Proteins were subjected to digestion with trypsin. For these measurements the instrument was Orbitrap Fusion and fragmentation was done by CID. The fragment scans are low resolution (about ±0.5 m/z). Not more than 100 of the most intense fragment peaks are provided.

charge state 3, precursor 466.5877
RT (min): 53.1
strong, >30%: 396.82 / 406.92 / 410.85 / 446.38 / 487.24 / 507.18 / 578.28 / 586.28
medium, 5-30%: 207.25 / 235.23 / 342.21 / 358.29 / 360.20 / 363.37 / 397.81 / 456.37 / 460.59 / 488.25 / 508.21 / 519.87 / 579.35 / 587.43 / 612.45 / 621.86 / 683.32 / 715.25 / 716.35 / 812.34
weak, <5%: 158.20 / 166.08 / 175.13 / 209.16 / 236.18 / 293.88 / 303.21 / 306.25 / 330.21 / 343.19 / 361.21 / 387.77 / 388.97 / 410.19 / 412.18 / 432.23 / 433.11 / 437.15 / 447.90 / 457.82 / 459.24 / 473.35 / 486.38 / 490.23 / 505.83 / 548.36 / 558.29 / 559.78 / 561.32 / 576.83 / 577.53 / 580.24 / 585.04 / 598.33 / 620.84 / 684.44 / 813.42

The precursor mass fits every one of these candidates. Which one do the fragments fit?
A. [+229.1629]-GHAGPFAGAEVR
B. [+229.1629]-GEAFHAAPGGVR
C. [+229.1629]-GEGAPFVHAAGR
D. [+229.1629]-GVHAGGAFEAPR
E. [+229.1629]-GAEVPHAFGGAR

E, sequence [+229.1629]-GAEVPHAFGGAR.

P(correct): 0.99
Annotated peaks:
y1 175.13
y7²⁺ or b2 358.29
y4 360.20
y4+i 361.21
y8²⁺ 406.92
b6²⁺ 410.85
b7-H2O²⁺ 437.15
b7²⁺ 446.38
y9²⁺ 456.37
a3 459.24
b3 487.24
b3+i 488.25
y5 507.18
y5+i 508.21
b8²⁺ 519.87
b9²⁺ 548.36
a4 558.29
b10²⁺ 576.83
y6 578.28
y6+i 579.35
b4 586.28
b4+i 587.43
b11²⁺ 612.45
b5 683.32
b5+i 684.44
y7 715.25
y7+i 716.35
y8 812.34
y8+i 813.42